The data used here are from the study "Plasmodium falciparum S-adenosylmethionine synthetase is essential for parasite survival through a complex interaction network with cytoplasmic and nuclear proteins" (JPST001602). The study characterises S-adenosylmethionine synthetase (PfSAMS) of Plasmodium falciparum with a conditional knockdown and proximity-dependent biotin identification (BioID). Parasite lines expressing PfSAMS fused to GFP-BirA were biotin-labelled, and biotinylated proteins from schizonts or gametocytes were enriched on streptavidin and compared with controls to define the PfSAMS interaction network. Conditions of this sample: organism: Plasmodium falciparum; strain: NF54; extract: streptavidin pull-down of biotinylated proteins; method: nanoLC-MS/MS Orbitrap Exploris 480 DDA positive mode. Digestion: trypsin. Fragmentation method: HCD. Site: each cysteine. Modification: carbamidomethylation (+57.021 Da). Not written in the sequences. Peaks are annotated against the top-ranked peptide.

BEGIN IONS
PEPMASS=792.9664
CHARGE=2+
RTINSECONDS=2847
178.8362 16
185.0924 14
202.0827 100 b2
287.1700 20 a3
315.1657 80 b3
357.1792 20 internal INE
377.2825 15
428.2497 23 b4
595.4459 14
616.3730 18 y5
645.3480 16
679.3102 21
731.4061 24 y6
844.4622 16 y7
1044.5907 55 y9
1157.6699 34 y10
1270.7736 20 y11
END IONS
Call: SNILLSLLDINEIK (prob. 99%)
Modified residues: none
Monoisotopic mass: 1583.9134 Da
Precursor error: +3.0 ppm
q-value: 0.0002
Order taken from the database: S1-N2, S6-L7, I10-K14